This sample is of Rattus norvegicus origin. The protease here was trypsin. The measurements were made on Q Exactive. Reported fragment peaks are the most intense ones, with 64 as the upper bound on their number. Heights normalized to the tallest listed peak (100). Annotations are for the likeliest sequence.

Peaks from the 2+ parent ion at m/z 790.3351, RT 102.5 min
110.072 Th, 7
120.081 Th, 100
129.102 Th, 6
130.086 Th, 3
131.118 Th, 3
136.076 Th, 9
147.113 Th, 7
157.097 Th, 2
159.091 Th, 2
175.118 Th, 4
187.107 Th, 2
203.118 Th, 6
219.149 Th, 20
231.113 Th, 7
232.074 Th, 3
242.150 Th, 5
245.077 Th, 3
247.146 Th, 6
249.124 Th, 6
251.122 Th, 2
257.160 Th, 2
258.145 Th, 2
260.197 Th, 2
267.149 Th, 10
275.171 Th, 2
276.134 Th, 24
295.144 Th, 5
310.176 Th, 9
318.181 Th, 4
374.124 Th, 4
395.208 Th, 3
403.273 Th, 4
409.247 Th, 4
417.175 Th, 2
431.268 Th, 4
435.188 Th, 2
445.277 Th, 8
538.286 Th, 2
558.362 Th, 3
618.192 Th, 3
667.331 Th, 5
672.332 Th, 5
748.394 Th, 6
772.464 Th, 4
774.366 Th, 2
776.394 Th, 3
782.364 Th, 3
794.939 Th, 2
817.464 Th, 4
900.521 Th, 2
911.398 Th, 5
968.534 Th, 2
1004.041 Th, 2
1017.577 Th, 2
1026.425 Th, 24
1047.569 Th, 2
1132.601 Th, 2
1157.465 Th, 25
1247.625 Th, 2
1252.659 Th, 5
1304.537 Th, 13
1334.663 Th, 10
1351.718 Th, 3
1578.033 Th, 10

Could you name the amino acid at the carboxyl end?
K (lysine).

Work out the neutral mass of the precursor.
The m/z less the proton mass (1.00728), all multiplied by 2, is 1578.656 Da.

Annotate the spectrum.
y1 (147.113) | y2 (310.176) | y3 (409.247) | y4 (538.286) | y5 (667.331) | y6 (782.364) | y7 (911.398) | y8 (1026.425) | y9 (1157.465) | y10 (1304.537) | b3 (276.134) | y1-18 (129.102) | y1-17 (130.086) | internal DE (245.077) | internal FF-28 (267.149) | internal FF (295.144) | F immonium (120.081) | Y immonium (136.076)

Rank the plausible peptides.
- GAFFMDEDEEVYK (confidence 0.99)